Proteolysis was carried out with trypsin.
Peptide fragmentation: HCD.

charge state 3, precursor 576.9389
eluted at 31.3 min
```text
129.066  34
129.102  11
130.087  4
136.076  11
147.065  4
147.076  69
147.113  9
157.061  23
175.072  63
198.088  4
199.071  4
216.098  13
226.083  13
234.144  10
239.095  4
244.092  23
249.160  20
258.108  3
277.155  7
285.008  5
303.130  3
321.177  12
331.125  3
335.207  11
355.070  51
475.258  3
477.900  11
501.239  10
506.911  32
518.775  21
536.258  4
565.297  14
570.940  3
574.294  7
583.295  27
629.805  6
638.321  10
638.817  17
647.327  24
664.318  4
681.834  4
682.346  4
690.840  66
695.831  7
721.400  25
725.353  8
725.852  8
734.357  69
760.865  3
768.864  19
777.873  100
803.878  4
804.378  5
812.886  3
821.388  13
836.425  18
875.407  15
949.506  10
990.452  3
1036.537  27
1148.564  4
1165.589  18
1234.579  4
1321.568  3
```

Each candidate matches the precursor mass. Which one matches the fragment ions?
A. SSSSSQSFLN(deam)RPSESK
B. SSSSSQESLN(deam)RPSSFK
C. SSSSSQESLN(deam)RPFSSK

C, i.e. SSSSSQESLN(deam)RPFSSK. Match counts for b and y ions: 10 for A, 16 for B and 18 for C.

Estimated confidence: confident, 99%
Peak labels: 129.102: y1-H2O | 130.087: y1-NH3 | 147.076: a2 | 147.113: y1 | 157.061: b2-H2O | 175.072: b2 | 198.088: internal-SQ-H2O | 216.098: internal-SQ | 234.144: y2 | 244.092: b3-H2O | 258.108: internal-QE | 303.130: internal-SSQ | 321.177: y3 | 331.125: b4-H2O | 475.258: y8++ | 518.775: y9++ | 565.297: y5 | 570.940: parent-H2O+++ | 574.294: y10-H2O++ | 583.295: y10++ | 638.321: y11-H2O++ | 638.817: y11-NH3++ | 647.327: y11++ | 681.834: y12-H2O++ | 690.840: y12++ | 721.400: y6 | 725.353: y13-H2O++ | 725.852: y13-H2O++ M+1 | 734.357: y13++ | 768.864: y14-H2O++ | 777.873: y14++ | 821.388: y15++ | 836.425: y7 | 949.506: y8 | 1036.537: y9 | 1148.564: y10-NH3 | 1165.589: y10